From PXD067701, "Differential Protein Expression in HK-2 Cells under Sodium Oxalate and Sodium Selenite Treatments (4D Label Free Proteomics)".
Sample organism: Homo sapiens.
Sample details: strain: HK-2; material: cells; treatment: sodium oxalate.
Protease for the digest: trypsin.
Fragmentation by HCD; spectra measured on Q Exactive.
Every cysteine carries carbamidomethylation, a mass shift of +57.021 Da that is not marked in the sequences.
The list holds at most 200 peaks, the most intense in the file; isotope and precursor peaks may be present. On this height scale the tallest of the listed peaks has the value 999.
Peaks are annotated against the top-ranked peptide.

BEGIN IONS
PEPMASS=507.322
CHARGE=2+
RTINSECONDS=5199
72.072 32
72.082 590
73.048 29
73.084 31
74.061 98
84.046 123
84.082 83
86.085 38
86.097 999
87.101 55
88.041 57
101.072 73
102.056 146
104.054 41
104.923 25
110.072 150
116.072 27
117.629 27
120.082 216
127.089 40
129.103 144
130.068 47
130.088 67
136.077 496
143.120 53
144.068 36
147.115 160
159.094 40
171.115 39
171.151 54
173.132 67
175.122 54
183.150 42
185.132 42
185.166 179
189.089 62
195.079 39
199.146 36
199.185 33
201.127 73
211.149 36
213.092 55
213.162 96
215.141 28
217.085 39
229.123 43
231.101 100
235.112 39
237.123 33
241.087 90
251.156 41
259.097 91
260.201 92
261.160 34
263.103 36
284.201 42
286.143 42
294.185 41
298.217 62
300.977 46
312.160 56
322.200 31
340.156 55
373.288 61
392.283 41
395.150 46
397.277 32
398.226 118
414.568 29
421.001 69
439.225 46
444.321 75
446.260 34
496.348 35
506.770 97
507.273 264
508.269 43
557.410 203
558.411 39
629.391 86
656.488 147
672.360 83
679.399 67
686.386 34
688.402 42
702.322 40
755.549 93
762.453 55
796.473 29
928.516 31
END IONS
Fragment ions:
* 72.082 = immonium V
* 73.084 = immonium V M+1
* 84.046 = immonium E-H2O
* 84.082 = immonium K-NH3
* 86.097 = immonium L/I
* 87.101 = immonium L/I M+1
* 102.056 = a1
* 129.103 = y1-H2O
* 130.088 = y1-NH3
* 147.115 = y1
* 231.101 = a2
* 241.087 = b2-H2O
* 259.097 = b2
* 260.201 = y2
* 284.201 = int VLA
* 298.217 = int LAL
* 340.156 = b3-H2O
* 373.288 = y3
* 439.225 = b4-H2O
* 444.321 = y4
* 557.410 = y5
* 558.411 = y5 M+1
* 656.488 = y6
* 755.549 = y7
ID: EEVVLALLK
ID confidence: 99%
PTMs: none
Theoretical neutral mass: 1012.6168 Da
Explained intensity: 46%
Backbone bonds with an ion: 7 of 8
From protein: Annexin A1 (ANXA1, P04083)
Observed mass: 1012.629 Da
Termini: one end was not made by the enzyme
Stretches of unproven order: none